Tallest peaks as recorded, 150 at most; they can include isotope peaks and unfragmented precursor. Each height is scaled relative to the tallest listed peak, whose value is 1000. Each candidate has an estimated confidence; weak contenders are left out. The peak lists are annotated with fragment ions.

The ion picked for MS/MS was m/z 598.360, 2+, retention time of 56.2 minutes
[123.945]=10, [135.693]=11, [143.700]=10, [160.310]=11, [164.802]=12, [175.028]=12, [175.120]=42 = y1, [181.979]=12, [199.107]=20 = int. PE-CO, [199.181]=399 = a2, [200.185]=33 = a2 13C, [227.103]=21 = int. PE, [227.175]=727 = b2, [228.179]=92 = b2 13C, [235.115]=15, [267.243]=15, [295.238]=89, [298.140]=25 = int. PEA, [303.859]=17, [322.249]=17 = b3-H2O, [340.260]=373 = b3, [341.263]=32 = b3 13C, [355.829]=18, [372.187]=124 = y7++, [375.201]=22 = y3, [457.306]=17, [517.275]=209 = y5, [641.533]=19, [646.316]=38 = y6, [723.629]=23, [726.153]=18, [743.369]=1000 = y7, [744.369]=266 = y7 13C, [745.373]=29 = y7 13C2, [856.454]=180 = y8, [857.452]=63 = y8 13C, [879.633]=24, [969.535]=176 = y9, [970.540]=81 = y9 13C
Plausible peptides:
1. LLLLPEAAAER (90%)
Calculated mass: 1194.6972 Da
Share of listed intensity explained: 92%
Bond coverage: 7 of 10
Measured neutral mass: 1194.705 Da
Residues whose order the peaks leave open: A9-E10

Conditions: The analysed material came from Homo sapiens. The experiment used HCD for fragmentation.